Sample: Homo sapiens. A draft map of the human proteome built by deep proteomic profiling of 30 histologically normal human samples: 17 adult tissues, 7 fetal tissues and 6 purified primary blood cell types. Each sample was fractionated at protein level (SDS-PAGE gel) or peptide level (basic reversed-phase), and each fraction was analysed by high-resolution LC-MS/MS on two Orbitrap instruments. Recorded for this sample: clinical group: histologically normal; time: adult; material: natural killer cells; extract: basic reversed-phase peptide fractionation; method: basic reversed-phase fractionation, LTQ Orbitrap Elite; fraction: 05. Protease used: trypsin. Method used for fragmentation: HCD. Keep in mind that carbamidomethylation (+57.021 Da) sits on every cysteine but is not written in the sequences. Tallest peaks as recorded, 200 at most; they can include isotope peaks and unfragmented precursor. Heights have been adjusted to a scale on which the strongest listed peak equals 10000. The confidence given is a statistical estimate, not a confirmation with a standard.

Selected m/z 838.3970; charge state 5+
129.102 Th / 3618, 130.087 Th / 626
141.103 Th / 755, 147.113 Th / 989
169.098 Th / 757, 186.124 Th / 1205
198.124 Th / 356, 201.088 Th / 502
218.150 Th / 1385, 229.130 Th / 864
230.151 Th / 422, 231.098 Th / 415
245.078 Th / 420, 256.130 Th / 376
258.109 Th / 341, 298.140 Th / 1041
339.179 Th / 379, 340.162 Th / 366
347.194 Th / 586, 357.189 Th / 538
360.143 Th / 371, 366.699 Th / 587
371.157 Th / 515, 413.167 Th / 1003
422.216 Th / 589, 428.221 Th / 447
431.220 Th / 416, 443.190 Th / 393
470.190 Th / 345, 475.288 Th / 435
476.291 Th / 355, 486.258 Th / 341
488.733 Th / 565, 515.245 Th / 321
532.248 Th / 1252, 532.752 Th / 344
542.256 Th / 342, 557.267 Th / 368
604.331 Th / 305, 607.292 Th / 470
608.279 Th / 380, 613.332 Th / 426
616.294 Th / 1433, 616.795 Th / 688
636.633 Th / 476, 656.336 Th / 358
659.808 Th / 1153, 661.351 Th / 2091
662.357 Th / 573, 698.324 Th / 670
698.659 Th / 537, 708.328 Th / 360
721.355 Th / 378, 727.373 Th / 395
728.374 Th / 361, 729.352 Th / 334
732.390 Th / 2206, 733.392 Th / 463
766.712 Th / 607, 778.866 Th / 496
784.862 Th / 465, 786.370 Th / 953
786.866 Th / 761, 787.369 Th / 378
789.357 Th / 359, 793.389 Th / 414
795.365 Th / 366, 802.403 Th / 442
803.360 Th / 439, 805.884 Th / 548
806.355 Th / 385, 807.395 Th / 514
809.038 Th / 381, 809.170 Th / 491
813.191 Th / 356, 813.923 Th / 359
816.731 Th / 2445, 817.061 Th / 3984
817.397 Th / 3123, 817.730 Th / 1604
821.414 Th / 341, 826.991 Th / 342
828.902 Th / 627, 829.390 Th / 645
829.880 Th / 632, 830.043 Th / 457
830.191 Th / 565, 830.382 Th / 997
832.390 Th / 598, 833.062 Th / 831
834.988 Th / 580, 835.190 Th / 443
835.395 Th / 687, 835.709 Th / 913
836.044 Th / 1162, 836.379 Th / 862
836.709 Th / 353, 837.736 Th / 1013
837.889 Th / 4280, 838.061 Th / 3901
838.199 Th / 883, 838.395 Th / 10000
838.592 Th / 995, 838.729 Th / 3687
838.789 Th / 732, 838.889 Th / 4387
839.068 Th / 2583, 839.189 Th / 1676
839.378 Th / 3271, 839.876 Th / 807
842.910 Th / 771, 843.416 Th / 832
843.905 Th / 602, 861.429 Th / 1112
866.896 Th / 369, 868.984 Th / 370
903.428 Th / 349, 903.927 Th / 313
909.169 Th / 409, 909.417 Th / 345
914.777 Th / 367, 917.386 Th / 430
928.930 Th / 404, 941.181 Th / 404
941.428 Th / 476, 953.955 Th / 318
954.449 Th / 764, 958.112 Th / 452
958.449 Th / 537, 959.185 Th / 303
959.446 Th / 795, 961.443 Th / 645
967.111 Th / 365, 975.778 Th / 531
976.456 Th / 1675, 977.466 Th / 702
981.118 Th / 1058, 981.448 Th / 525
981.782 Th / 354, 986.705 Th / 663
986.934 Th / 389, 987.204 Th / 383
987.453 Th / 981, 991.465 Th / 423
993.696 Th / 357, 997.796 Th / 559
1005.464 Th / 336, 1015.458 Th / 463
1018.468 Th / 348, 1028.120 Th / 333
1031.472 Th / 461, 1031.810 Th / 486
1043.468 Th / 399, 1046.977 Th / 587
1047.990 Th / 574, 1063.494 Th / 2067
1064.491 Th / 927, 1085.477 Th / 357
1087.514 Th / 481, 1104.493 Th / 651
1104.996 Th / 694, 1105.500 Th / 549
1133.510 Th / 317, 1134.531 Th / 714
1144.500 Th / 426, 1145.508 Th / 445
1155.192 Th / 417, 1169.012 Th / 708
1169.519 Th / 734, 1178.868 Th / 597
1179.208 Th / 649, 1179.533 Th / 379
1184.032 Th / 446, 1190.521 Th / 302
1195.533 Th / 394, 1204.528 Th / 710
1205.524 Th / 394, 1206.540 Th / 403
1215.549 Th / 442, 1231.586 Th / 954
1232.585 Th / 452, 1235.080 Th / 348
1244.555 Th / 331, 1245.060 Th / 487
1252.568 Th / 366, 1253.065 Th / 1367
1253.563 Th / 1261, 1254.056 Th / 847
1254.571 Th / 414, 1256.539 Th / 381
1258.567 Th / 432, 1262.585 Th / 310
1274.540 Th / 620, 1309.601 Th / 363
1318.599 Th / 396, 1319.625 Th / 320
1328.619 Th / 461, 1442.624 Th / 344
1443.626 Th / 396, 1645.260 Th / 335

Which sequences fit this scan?
[Carbamyl]-GKQAEVANQETKEDLPAENGETKTEESPASDEAGEKEAK (firm)

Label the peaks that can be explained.
147.113 [y1], 218.150 [y2], 347.194 [y3], 475.288 [y4], 604.331 [y5], 661.351 [y6], 732.390 [y7], 366.699 [y7^2+], 861.429 [y8], 431.220 [y8^2+], 976.456 [y9], 488.733 [y9^2+], 1063.494 [y10], 532.248 [y10^2+], 1134.531 [y11], 1231.586 [y12], 616.294 [y12^2+], 1318.599 [y13], 659.808 [y13^2+], 903.428 [y17^2+], 953.955 [y18^2+], 1018.468 [y19^2+], 1046.977 [y20^2+], 698.324 [y20^3+], 1252.568 [y24^2+], 835.395 [y24^3+], 229.130 [b2], 357.189 [b3], 428.221 [b4], 557.267 [b5], 656.336 [b6], 727.373 [b7], 786.370 [b14^2+], 842.910 [b15^2+], 991.465 [b18^2+], 1195.533 [b34^3+], 129.102 [y1-H2O], 130.087 [y1-NH3], 422.216 [y8-H2O^2+], 959.446 [y9-NH3], 607.292 [y12-H2O^2+], 830.382 [y16-H2O^2+], 339.179 [b3-H2O], 340.162 [b3-NH3], 834.988 [parent-NH3^5+], 838.395 [parent^5+], 141.103 [internal PA-CO], 169.098 [internal PA], 201.088 [internal AE], 230.151 [internal TK], 231.098 [internal ET], 245.078 [internal ED], 256.130 [internal SPA], 258.109 [internal QE], 298.140 [internal PAE], 360.143 [internal TEE], 371.157 [internal PASD], 443.190 [internal ANQE], 486.258 [internal KEDL], 532.752 [y10^2+ M+1], 616.795 [y12^2+ M+1], 662.357 [y6 M+1], 698.659 [y20^3+ M+1], 728.374 [b7 M+1], 733.392 [y7 M+1], 786.866 [b14^2+ M+1], 787.369 [b14^2+ M+2], 835.190 [parent-NH3^5+ M+1], 838.592 [parent^5+ M+1], 838.789 [parent^5+ M+2], 843.416 [b15^2+ M+1], 903.927 [y17^2+ M+1], 977.466 [y9 M+1], 1064.491 [y10 M+1], 1232.585 [y12 M+1]

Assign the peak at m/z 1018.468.
Identity of m/z 1018.468: y19^2+ - the last 19 residues (ETKTEESPASDEAGEKEAK), charge 2+.